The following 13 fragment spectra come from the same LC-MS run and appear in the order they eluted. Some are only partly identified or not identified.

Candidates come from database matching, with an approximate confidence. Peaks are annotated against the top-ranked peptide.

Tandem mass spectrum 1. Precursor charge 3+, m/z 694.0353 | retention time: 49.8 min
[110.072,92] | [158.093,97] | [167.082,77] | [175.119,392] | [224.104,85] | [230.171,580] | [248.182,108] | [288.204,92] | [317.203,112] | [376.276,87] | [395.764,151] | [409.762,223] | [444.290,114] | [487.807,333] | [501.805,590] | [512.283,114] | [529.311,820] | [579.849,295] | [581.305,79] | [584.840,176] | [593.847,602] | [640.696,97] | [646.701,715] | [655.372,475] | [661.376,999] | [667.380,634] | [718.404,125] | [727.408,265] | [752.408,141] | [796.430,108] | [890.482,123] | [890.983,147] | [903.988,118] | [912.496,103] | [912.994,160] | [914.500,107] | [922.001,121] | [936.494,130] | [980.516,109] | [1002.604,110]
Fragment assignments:
158.093: y1-NH3
175.119: y1
230.171: tag ion
288.204: y2
317.203: b1
409.762: b4 2+
501.805: b6 2+
512.283: y5-NH3
529.311: y5
584.840: b8-H2O 2+
593.847: b8 2+
661.376: precursor-H3PO4 3+
727.408: b11-H3PO4 2+
796.430: y8-H3PO4
980.516: y10-H3PO4
1002.604: b6
Candidate peptides: {"[TMT6plex]-SGK[TMT6plex]SPSPSPTS[Phospho]PGSLR": 0.65, "[TMT6plex]-SGK[TMT6plex]SPSPS[Phospho]PTSPGSLR": 0.15, "[TMT6plex]-SGK[TMT6plex]SPSPSPT[Phospho]SPGSLR": 0.10}

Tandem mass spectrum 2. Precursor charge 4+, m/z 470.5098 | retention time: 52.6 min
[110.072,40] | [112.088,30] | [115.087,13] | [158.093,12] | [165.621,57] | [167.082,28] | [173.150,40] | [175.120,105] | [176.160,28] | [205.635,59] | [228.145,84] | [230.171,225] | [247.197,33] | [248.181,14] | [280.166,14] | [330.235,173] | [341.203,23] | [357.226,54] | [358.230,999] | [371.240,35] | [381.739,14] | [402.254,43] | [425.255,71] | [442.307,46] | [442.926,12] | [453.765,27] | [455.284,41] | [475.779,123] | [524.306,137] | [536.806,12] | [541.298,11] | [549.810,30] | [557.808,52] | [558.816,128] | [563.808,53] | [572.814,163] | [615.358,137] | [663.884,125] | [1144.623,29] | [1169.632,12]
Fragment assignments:
112.088: R-NH3 immonium
158.093: y1-NH3
175.120: y1
230.171: tag ion
330.235: a1
358.230: b1
381.739: y4 2+
425.255: y5 2+
455.284: b2
475.779: y6 2+
524.306: y7 2+
558.816: y8-H3PO4 2+
615.358: y9-H3PO4 2+
663.884: y10-H3PO4 2+
Candidate peptides: {"[TMT6plex]-QPPIS[Phospho]PTSK[TMT6plex]TER": 0.99}
PTMs: a TMT 6/10/11-plex tag on the N-terminus, phosphorylation on S5 and a TMT 6/10/11-plex tag on K9; Error: +4.4 ppm

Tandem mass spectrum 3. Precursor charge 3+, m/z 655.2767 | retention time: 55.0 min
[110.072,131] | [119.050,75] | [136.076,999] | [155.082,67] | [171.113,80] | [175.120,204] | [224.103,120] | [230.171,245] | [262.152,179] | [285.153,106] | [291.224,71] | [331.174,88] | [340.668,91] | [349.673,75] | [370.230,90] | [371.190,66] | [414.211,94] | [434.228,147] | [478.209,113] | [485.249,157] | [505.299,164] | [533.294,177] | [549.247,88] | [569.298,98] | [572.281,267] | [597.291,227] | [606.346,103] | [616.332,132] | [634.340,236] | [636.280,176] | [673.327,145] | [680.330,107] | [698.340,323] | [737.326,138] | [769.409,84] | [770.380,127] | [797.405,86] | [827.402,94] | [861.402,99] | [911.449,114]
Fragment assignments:
136.076: Y immonium
155.082: int. GP
175.120: y1
230.171: tag ion
262.152: y2
331.174: y3-H3PO4
370.230: b2-CH4SO
434.228: b2
478.209: y4-H3PO4
533.294: b3-CH4SO
549.247: y5-H3PO4
569.298: a3
597.291: b3
634.340: b4-CH4SO
636.280: y6-H3PO4
680.330: b4-H2O
698.340: b4
737.326: y7-H3PO4
797.405: b5-CH4SO
861.402: b5
911.449: b6-CH4SO
Candidate peptides: {"[TMT6plex]-M[Oxidation]GYTYNGPTSAM[Oxidation]S[Phospho]SR": 0.75, "[TMT6plex]-M[Oxidation]GYTYNGPTSAM[Oxidation]SS[Phospho]R": 0.20}

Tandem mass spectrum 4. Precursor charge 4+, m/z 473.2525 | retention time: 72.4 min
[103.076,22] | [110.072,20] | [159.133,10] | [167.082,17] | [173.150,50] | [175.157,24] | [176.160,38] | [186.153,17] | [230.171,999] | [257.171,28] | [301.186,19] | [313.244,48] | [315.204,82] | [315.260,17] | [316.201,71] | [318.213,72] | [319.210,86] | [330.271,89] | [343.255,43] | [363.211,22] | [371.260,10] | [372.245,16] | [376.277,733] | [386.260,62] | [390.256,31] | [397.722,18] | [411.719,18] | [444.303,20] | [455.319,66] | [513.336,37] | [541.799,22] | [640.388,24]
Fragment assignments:
110.072: H immonium
230.171: tag ion
257.171: y2 2+
315.260: a1
343.255: b1
363.211: y4 2+
376.277: y1
397.722: y5-H3PO4 2+
444.303: a2
513.336: y2
640.388: b4
Candidate peptides: {"[TMT6plex]-LEPAASSLS[Phospho]PDHK[TMT6plex]": 0.95}
PTMs: a TMT 6/10/11-plex tag on the N-terminus, phosphorylation on S9 and a TMT 6/10/11-plex tag on K13; Error: +5.7 ppm

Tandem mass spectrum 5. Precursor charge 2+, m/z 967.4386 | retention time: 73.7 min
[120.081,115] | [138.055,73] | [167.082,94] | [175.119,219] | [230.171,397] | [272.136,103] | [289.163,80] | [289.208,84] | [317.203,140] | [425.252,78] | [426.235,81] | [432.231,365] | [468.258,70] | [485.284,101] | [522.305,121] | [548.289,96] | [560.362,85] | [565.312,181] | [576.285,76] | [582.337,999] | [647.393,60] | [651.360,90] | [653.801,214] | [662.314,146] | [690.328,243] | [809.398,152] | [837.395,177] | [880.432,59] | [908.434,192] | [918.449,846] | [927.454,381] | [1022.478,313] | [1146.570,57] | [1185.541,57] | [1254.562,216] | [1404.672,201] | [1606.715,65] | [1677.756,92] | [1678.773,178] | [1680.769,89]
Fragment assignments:
120.081: F immonium
175.119: y1
230.171: tag ion
272.136: y2-NH3
289.163: y2
289.208: a1
317.203: b1
432.231: b2
468.258: y4-NH3
485.284: y4
548.289: a4
565.312: y5-NH3
576.285: b4
582.337: y5
651.360: y6-H3PO4
690.328: b5
809.398: a6
837.395: b6
908.434: b7
918.449: precursor-H3PO4 2+
1022.478: b8
1146.570: y10-H3PO4
1185.541: b9
1254.562: b10-H3PO4
1404.672: y13-H3PO4
Candidate peptides: {"[TMT6plex]-SDGSNFANYS[Phospho]PPVNR": 0.99}
PTMs: a TMT 6/10/11-plex tag on the N-terminus and phosphorylation on S10; Error: +2.9 ppm

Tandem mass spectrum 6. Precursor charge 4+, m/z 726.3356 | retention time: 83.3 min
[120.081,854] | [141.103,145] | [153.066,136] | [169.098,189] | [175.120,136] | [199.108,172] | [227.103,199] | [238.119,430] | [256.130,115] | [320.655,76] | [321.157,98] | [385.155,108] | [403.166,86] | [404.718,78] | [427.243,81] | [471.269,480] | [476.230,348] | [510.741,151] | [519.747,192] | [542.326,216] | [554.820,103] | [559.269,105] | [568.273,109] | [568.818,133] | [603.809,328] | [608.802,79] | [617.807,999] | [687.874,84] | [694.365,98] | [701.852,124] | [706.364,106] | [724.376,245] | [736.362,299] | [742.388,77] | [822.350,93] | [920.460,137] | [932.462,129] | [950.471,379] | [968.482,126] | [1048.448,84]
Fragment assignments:
120.081: F immonium
141.103: int. PA-CO
169.098: int. PA
175.120: y1
199.108: int. PE-CO
227.103: int. PE
238.119: int. PAS-H2O
256.130: int. PAS
320.655: b3 2+
403.166: y8-NH3 2+
427.243: b6-H3PO4 2+
471.269: y5
476.230: b6 2+
510.741: b7-H2O 2+
519.747: b7 2+
542.326: b3-H3PO4
559.269: b8-H2O 2+
568.273: b8 2+
568.818: b9-H3PO4 2+
608.802: b9-H2O 2+
617.807: b9 2+
701.852: b11 2+
724.376: y8-H3PO4
736.362: b12-H2O 2+
822.350: y8
950.471: y10-H3PO4
1048.448: y10
Candidate peptides: {"[TMT6plex]-SRS[Phospho]PVDSPVPASM[Oxidation]FAPEPSS[Phospho]PGAAR": 0.55, "[TMT6plex]-SRS[Phospho]PVDSPVPASM[Oxidation]FAPEPS[Phospho]SPGAAR": 0.15, "[TMT6plex]-S[Phospho]RSPVDSPVPASM[Oxidation]FAPEPSS[Phospho]PGAAR": 0.15}

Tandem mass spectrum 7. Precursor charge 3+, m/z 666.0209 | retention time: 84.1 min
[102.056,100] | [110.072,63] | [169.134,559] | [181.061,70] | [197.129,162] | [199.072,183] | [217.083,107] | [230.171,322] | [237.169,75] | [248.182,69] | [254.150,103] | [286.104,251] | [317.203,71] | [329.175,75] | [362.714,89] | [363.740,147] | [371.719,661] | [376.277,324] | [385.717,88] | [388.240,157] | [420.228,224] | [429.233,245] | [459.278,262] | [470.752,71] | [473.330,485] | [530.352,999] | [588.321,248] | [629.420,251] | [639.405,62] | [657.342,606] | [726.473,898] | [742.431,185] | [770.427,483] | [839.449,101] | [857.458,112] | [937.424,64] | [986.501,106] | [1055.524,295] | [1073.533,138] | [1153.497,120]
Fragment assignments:
102.056: E immonium
169.134: int. VP-CO
197.129: int. VP
199.072: int. SE-H2O
217.083: int. SE
230.171: tag ion
237.169: y2 2+
254.150: int. PVG
317.203: b1
363.740: y5 2+
376.277: y1
388.240: b2
459.278: b3
473.330: y2
530.352: y3
588.321: b4
629.420: y4
657.342: b5-H3PO4
726.473: y5
770.427: b6-H3PO4
857.458: b7-H3PO4
937.424: b7-H2O
986.501: b8-H3PO4
1073.533: b9-H3PO4
1153.497: b9-H2O
Candidate peptides: {"[TMT6plex]-SAAES[Phospho]ISESVPVGPK[TMT6plex]": 0.99}
PTMs: a TMT 6/10/11-plex tag on the N-terminus, phosphorylation on S5 and a TMT 6/10/11-plex tag on K15; Error: +3.9 ppm

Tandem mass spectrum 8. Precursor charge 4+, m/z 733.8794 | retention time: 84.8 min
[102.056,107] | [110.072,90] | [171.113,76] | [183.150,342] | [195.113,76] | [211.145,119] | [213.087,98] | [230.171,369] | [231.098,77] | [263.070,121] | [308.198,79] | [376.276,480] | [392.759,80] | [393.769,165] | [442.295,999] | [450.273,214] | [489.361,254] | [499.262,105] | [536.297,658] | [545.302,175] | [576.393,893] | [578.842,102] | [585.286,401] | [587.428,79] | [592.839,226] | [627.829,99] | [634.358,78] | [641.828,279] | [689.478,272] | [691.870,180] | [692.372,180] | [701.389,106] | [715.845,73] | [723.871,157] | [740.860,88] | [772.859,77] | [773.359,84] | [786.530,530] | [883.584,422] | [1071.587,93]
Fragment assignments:
102.056: E immonium
183.150: int. PI-CO
195.113: int. PP
211.145: int. PI
213.087: int. TE-H2O
230.171: tag ion
231.098: int. TE
263.070: int. M[Oxidation]D
308.198: int. PPI
376.276: y1
392.759: b4-H3PO4 2+
393.769: y5 2+
442.295: y6 2+
450.273: b5-H3PO4 2+
489.361: y2
499.262: b5 2+
536.297: b7-H3PO4 2+
576.393: y3
585.286: b7 2+
587.428: b1
592.839: b8-H3PO4 2+
641.828: b8 2+
689.478: y4
723.871: b10-H3PO4 2+
772.859: b10 2+
773.359: b10 2+ 13C
786.530: y5
883.584: y6
1071.587: b7-H3PO4
Candidate peptides: {"[TMT6plex]-K[TMT6plex]AGS[Phospho]DGDIM[Oxidation]DSSTETPPISIK[TMT6plex]": 0.99}
PTMs: a TMT 6/10/11-plex tag on the N-terminus, a TMT 6/10/11-plex tag on K1, phosphorylation on S4, oxidation on M9 and a TMT 6/10/11-plex tag on K21; Error: +4.4 ppm

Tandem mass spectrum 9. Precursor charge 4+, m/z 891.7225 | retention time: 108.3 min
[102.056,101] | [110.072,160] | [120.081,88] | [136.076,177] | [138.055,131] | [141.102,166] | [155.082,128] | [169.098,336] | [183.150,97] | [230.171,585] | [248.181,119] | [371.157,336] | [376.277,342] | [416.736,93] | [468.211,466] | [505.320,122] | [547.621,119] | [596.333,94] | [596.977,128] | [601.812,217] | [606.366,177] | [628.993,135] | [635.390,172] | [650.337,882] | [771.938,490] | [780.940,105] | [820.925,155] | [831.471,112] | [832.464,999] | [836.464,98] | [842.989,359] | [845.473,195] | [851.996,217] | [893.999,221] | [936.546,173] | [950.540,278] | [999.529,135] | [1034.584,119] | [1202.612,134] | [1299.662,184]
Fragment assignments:
102.056: E immonium
120.081: F immonium
141.102: int. PA-CO
155.082: int. PG
169.098: int. PA
230.171: tag ion
371.157: int. PGTD
376.277: y1
416.736: y5 2+
468.211: int. PPGTD
505.320: y2
547.621: b10 3+
601.812: y9 2+
606.366: y3
628.993: b12 3+
635.390: b7-H3PO4 2+
650.337: y10 2+
771.938: b10-H3PO4 2+
820.925: b10 2+
832.464: y5
845.473: b11-H3PO4 2+
893.999: b12-H3PO4 2+
950.540: b13-H3PO4 2+
999.529: b13 2+
1034.584: b15-H3PO4 2+
1202.612: y9
1299.662: y10
Candidate peptides: {"[TMT6plex]-NK[TMT6plex]LTRES[Phospho]GTDFPIPAVPPGTDPETEK[TMT6plex]": 0.55, "[TMT6plex]-NK[TMT6plex]LT[Phospho]RESGTDFPIPAVPPGTDPETEK[TMT6plex]": 0.30}

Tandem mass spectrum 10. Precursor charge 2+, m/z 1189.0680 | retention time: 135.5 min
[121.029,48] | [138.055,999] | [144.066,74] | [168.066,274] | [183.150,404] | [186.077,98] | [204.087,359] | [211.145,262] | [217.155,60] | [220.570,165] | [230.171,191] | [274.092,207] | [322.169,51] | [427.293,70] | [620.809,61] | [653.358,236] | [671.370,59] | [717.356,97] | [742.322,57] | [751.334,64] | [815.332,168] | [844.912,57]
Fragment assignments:
217.155: y2
230.171: tag ion
427.293: y4
717.356: b4-H3PO4
742.322: b11-NH3 2+
751.334: b4-CH4SO
815.332: b4
Candidate peptides: {"[TMT6plex]-RM[Oxidation]S[Phospho]DPESVSSVFSDTPIVV": 0.50, "[TMT6plex]-RM[Oxidation]SDPESVSSVFSDT[Phospho]PIVV": 0.05}

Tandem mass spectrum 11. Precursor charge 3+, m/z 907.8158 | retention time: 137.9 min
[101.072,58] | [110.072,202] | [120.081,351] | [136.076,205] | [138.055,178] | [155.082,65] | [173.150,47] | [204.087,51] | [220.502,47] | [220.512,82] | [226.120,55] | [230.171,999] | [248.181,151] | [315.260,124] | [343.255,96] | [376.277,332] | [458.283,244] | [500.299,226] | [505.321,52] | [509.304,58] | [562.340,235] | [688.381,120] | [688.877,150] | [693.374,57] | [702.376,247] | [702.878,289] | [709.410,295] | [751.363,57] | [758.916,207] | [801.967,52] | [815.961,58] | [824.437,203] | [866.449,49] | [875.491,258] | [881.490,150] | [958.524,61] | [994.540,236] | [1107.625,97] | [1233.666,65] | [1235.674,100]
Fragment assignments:
120.081: F immonium
230.171: tag ion
315.260: a1
343.255: b1
376.277: y1
458.283: b2
500.299: b5-H2O 2+
505.321: y2
509.304: b5 2+
562.340: y3
702.376: b9-H3PO4 2+
702.878: b9-H3PO4 2+ 13C
709.410: y4
751.363: b9 2+
758.916: b10-H3PO4 2+
824.437: y5
994.540: y7
1107.625: y8
Candidate peptides: {"[TMT6plex]-IDSK[TMT6plex]DSTS[Phospho]ELLGLDFGEK[TMT6plex]": 0.30, "[TMT6plex]-IDSK[TMT6plex]DS[Phospho]TSELLGLDFGEK[TMT6plex]": 0.25, "[TMT6plex]-IDS[Phospho]K[TMT6plex]DSTSELLGLDFGEK[TMT6plex]": 0.20, "[TMT6plex]-IDSK[TMT6plex]DST[Phospho]SELLGLDFGEK[TMT6plex]": 0.20}

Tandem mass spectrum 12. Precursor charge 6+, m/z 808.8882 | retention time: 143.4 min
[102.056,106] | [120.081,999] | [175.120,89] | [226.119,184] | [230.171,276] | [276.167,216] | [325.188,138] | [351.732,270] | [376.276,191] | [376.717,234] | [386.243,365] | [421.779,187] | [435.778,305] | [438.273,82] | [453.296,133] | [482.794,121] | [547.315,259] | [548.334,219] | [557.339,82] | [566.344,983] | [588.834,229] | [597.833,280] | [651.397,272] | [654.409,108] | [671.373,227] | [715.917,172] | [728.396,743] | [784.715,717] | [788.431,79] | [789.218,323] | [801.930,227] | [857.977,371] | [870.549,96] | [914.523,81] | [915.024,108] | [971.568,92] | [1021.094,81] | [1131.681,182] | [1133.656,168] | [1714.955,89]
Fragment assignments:
102.056: E immonium
120.081: F immonium
230.171: tag ion
376.276: y1
376.717: b5 2+
453.296: y4 2+
482.794: b7 2+
547.315: b8 2+
557.339: y6-H2O 2+
566.344: y6 2+
588.834: b9-H2O 2+
597.833: b9 2+
651.397: y8 2+
671.373: b10 2+
715.917: y9 2+
728.396: b11 2+
801.930: b12 2+
1131.681: y6
Candidate peptides: {"[TMT6plex]-RPPGDVLETFNFLENADDS[Phospho]DEEENDM[Oxidation]IEGIPEGK[TMT6plex]DK[TMT6plex]": 0.90}
PTMs: a TMT 6/10/11-plex tag on the N-terminus, phosphorylation on S19, oxidation on M26, a TMT 6/10/11-plex tag on K34 and a TMT 6/10/11-plex tag on K36; Error: +4.9 ppm

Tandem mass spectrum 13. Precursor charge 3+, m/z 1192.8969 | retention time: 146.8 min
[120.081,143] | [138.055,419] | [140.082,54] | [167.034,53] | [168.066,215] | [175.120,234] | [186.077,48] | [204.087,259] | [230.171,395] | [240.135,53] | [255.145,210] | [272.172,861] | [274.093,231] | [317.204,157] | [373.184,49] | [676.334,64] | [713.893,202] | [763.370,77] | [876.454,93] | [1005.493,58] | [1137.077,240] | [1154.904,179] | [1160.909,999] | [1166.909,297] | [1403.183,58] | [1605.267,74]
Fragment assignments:
120.081: F immonium
175.120: y1
230.171: tag ion
255.145: y2-NH3
272.172: y2
317.204: b1
676.334: b4
763.370: b5
876.454: b6
1137.077: y20-NH3 2+
Candidate peptides: {"[TMT6plex]-STEESLS[Phospho]EDAFTESELSPIREELLSSEPR": 0.20, "[TMT6plex]-STEESLSEDAFTESELS[Phospho]PIREELLSSEPR": 0.15, "[TMT6plex]-STEESLSEDAFTESELSPIREELLS[Phospho]SEPR": 0.05, "[TMT6plex]-STEESLSEDAFTES[Phospho]ELSPIREELLSSEPR": 0.05}

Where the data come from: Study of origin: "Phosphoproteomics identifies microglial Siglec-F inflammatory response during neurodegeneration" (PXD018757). This one is from Mus musculus. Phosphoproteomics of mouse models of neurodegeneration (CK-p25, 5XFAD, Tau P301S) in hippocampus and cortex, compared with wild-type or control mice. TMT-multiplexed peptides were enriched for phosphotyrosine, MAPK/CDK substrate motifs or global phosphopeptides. Sample conditions: method: TMT labelled, phosphopeptide enrichment, LC-MS/MS. Digested with trypsin. Note that fragmentation was by HCD.